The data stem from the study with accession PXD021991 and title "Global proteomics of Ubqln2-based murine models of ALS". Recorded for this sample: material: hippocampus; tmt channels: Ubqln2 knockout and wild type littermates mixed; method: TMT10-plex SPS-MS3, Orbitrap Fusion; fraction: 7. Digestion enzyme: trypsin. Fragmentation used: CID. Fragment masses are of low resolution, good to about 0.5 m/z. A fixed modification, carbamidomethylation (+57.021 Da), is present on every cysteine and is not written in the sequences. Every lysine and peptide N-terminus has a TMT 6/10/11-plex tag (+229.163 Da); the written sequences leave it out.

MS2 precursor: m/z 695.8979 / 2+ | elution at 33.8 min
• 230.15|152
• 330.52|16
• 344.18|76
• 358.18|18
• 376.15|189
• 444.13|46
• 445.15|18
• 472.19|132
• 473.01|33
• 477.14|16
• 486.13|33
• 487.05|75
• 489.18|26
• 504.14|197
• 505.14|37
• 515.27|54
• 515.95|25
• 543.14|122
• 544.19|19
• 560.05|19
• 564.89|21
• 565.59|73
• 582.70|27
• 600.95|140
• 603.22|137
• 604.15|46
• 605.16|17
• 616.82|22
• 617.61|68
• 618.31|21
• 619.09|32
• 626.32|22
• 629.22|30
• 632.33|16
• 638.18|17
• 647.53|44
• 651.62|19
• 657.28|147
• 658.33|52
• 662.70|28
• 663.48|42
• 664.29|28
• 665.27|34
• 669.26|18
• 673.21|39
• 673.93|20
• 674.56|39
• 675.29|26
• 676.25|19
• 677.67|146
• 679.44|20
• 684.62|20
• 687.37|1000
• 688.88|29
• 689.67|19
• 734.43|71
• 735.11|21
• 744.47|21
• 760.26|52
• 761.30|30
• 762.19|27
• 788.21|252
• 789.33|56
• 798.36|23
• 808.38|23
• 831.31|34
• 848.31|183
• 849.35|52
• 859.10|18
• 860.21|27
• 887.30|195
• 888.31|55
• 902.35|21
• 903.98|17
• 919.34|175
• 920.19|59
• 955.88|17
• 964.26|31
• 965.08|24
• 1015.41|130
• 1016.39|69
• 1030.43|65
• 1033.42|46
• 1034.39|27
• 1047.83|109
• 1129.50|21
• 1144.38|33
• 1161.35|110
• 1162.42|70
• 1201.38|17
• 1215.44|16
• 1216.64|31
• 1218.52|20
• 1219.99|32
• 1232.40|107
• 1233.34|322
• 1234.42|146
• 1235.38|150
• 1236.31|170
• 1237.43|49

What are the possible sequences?
* NQANMVQK	99%

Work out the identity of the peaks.
b1 344.18, y1 376.15, a2 444.13, b2 472.19, b2 isotope 473.01, y2-H2O 486.13, y2 504.14, y2 isotope 505.14, b3 543.14, b3 isotope 544.19, y3 603.22, y3 isotope 604.15, a4 629.22, b4 657.28, b4 isotope 658.33, a5 760.26, b5 788.21, b5 isotope 789.33, y5-NH3 831.31, y5 848.31, y5 isotope 849.35, b6 887.30, b6 isotope 888.31, y6-NH3 902.35, y6 919.34, y6 isotope 920.19, b7 1015.41, b7 isotope 1016.39, y7-NH3 1030.43

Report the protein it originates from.
Diacylglycerol kinase iota (DGKI, O75912, Homo sapiens), residues 697 to 704; number of other genes with the same peptide: 1.